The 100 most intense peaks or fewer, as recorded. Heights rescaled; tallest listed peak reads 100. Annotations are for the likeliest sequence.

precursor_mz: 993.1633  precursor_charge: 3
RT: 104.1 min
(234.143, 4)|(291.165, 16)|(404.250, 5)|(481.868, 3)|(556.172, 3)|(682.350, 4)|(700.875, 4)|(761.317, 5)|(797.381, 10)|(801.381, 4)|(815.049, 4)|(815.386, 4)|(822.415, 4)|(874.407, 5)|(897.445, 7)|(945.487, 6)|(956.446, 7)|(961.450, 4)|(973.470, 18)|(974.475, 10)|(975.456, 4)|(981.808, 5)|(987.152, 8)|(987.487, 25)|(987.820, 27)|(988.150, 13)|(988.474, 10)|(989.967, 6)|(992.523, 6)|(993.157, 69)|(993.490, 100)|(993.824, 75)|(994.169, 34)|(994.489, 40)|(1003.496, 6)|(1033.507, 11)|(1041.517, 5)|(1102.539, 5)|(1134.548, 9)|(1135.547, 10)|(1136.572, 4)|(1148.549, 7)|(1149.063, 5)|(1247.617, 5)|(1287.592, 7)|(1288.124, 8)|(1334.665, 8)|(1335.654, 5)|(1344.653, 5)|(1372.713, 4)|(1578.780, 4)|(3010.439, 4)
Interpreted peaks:
| m/z | ion |
|---|---|
| 234.143 | y2 +SK |
| 291.165 | y3 +G |
| 404.250 | y4 +I |
| 682.350 | y6 +FM |
| 797.381 | y7 +D |
| 1033.507 | y9 +HV |
| 1134.548 | y10 +T |
| 1247.617 | y11 +I |
| 1334.665 | y12 +S |
| 761.317 | b6 |
| 874.407 | b7 +L |
| 973.470 | b8 +V |
| 700.875 | b12^2 |
| 822.415 | b14^2 +NE |
| 1041.517 | b18^2 |
| 1148.549 | b20^2 +VD |
| 1287.592 | b22^2 +FM |
| 956.446 | b8-NH3 |
| 987.152 | precursor-H2O^3 |
| 987.487 | precursor-NH3^3 |
| 993.157 | precursor^3 |
| 974.475 | b8 iso1 |
| 987.820 | precursor-NH3^3 iso1 |
| 988.150 | precursor-NH3^3 iso2 |
| 993.490 | precursor^3 iso1 |
| 993.824 | precursor^3 iso2 |
| 1135.547 | y10 iso1 |
Possible identities:
* QMSREELVKEGLNESITHVDFMIGSK (very high)
PTMs: none | Elemental formula: C127H209N35O43S2 | Calculated mass: 2976.4685 Da | Explained intensity: 71% | Cleavages seen: 14 of 25 | From protein: Aminopeptidase (BATR1942_04990, A0ABM5LW09) | Observed mass: 2976.468 Da | Stretches of unproven order: Q1-E6, K9-L12, N13-E14, F21-M22, S25-K26

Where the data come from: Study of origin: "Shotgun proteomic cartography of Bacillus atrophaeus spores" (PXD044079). Sample origin: Bacillus atrophaeus ATCC 9372. Sample conditions: strain: ATCC 9372; material: spores; extract: SDS-PAGE single band, trypsin digest. The peptides result from digestion with trypsin. Analysis was carried out on Q Exactive HF.